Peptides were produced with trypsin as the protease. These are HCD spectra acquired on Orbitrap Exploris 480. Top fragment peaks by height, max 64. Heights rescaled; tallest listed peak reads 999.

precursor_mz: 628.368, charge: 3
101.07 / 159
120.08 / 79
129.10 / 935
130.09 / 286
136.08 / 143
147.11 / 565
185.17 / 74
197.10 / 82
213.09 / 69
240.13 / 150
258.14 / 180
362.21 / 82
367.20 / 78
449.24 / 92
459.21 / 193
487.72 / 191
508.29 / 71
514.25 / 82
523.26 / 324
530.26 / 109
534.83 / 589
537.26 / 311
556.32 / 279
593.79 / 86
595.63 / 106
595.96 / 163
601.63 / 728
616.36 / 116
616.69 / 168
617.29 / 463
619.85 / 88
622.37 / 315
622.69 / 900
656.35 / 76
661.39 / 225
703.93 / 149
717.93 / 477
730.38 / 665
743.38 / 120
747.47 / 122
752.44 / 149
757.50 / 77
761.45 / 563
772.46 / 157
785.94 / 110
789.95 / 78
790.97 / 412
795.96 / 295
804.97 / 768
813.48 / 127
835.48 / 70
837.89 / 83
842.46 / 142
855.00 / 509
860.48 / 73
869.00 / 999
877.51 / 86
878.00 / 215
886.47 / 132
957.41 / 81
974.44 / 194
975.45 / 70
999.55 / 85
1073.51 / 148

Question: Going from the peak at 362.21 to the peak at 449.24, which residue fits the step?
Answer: The distance between the peaks is 87.03, which fits the residue mass of serine (S), 87.03.

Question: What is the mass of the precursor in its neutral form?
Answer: The m/z less the proton mass (1.00728), all multiplied by 3, is 1882.082 Da.

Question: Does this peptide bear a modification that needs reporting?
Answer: No modification to report.

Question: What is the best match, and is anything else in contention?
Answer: GRVNGTASVIRPLLSSQK, probability 0.99

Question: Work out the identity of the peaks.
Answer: 147.11 = y1, 362.21 = y3, 449.24 = y4, 772.46 = y7, 785.94 = y15(2+), 835.48 = y16(2+), 656.35 = b7, 743.38 = b8, 842.46 = b9, 556.32 = b11(2+), 661.39 = b13(2+), 717.93 = b14(2+), 761.45 = b15(2+), 804.97 = b16(2+), 869.00 = b17(2+), 129.10 = y1-H2O, 130.09 = y1-NH3, 258.14 = y2-NH3, 197.10 = b2-NH3, 752.44 = b15-H2O(2+), 795.96 = b16-H2O(2+), 860.48 = b17-NH3(2+), 622.37 = precursor-H2O(3+), 622.69 = precursor-NH3(3+), 101.07 = imm. Q